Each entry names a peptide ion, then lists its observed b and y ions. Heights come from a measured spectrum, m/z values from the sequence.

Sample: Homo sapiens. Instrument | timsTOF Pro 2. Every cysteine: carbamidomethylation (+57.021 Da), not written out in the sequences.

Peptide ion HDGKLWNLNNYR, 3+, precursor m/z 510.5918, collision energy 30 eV
253.09 48 b2
276.15 57 b5(2+)
310.11 47 b3
369.19 25 b6(2+)
438.21 23 b4
452.23 52 y3
551.29 30 b5
566.27 76 y4
679.35 55 y5
737.37 100 b6
793.40 61 y6
979.47 47 y7
1092.56 46 y8

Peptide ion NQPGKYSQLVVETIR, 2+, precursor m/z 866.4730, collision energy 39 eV
243.11 100 b2
389.25 53 y3
397.18 58 b4
518.29 62 y4
617.36 21 y5
688.34 9 b6
716.43 49 y6
829.51 38 y7
1016.52 9 b9
1044.60 44 y9
1207.67 21 y10
1392.78 25 y12
1444.74 21 b13
1489.84 21 y13

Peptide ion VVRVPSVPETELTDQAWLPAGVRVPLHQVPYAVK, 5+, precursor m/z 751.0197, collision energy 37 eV
317.22 14 y3
454.31 62 b4
480.28 12 y4
577.33 77 y5
597.33 32 b11(2+)
638.40 100 b6
676.40 25 y6
737.47 65 b7
781.96 43 y14(2+)
866.01 80 y16(2+)
922.55 24 y17(2+)
1015.59 12 y18(2+)
1064.61 27 b10
1172.65 52 y21(2+)
1193.65 13 b11
1223.17 39 y22(2+)
1633.95 27 y15

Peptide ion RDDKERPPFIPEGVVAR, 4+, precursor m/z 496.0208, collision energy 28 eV
345.22 18 y3
364.21 30 y7(2+)
387.16 100 b3
400.70 55 b6(2+)
444.29 44 y4
501.31 77 y5
571.29 84 b9(2+)
591.34 88 y11(2+)
627.83 18 b10(2+)
630.36 30 y6
727.41 73 y7
769.39 44 b13(2+)
800.40 14 b6

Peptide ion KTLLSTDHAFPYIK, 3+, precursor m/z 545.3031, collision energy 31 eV
260.20 36 y2
343.23 33 b3
423.26 72 y3
438.24 37 y7(2+)
448.75 73 b8(2+)
456.32 15 b4
484.26 72 b9(2+)
520.31 39 y4
557.80 60 b10(2+)
606.32 37 b11(2+)
644.40 73 b6
667.38 48 y5
738.42 67 y6
753.40 100 y13(2+)
759.42 40 b7
875.48 34 y7
896.48 82 b8
1114.59 16 b10
1178.58 34 y10

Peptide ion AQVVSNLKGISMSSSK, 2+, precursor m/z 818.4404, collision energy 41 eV
200.10 91 b2
234.14 100 y2
299.17 33 b3
321.18 37 y3
398.24 34 b4
408.21 39 y4
485.27 30 b5
539.25 30 y5
599.31 34 b6
626.28 14 y6
712.40 19 b7
796.39 76 y8
840.49 77 b8
897.52 71 b9
924.48 64 y9
1010.60 14 b10
1037.57 14 y10
1151.61 19 y11
1238.64 40 y12
1337.71 14 y13
1402.74 23 b14
1436.78 39 y14